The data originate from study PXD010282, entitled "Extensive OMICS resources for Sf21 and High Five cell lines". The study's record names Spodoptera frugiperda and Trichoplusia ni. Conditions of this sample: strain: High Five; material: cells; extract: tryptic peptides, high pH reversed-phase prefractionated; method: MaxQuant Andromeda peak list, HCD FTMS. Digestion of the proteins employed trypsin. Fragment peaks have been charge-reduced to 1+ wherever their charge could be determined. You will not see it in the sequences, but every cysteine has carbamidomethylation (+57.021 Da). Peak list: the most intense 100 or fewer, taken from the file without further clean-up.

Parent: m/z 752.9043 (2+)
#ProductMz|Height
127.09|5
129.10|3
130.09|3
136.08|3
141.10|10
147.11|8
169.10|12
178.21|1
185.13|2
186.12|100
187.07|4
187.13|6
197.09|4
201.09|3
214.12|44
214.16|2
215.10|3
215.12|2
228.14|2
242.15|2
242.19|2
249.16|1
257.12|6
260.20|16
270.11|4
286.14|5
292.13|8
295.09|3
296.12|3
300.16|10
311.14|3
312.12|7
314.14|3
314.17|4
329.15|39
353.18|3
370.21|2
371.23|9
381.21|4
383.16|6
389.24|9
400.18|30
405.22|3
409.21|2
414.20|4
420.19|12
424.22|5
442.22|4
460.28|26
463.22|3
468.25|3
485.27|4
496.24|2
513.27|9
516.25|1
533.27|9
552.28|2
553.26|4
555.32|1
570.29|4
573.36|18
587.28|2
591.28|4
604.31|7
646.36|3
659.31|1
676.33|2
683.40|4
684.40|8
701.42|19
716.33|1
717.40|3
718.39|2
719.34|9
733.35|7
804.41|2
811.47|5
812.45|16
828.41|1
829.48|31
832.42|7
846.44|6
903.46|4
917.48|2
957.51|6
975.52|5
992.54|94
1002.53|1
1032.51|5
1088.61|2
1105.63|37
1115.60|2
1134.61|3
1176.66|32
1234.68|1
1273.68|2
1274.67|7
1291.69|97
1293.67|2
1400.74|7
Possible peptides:
  NVDALYQQIAELK 0.99
Mods: none | Elemental formula: C67H109N17O22 | Theoretical neutral mass: 1503.7933 Da | Explained intensity: 82% | Backbone bonds with an ion: 11 of 12 | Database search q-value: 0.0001 | Measured neutral mass: 1503.794 Da
Ion assignments: [(147.11, "y1"), (260.20, "y2"), (389.24, "y3"), (460.28, "y4"), (573.36, "y5"), (701.42, "y6"), (829.48, "y7"), (992.54, "y8"), (1105.63, "y9"), (1176.66, "y10"), (1291.69, "y11"), (214.12, "b2"), (329.15, "b3"), (400.18, "b4"), (513.27, "b5"), (676.33, "b6"), (129.10, "y1-H2O"), (130.09, "y1-NH3"), (242.19, "y2-H2O"), (371.23, "y3-H2O"), (684.40, "y6-NH3"), (811.47, "y7-H2O"), (812.45, "y7-NH3"), (975.52, "y8-NH3"), (1088.61, "y9-NH3"), (1273.68, "y11-H2O"), (1274.67, "y11-NH3"), (197.09, "b2-NH3"), (311.14, "b3-H2O"), (312.12, "b3-NH3"), (383.16, "b4-NH3"), (496.24, "b5-NH3"), (659.31, "b6-NH3"), (186.12, "a2"), (485.27, "a5"), (185.13, "int(AL)"), (187.07, "int(DA)"), (201.09, "int(AE)"), (214.16, "int(QI-CO)"), (215.10, "int(VD)"), (242.15, "int(QI)"), (257.12, "int(QQ)"), (286.14, "int(VDA)"), (292.13, "int(YQ)"), (300.16, "int(DAL)"), (314.17, "int(IAE)"), (370.21, "int(QQI)"), (405.22, "int(LYQ)"), (420.19, "int(YQQ)"), (463.22, "int(DALY)"), (533.27, "int(LYQQ)"), (136.08, "immonium Y"), (187.13, "a2 isotope"), (215.12, "b2 isotope")]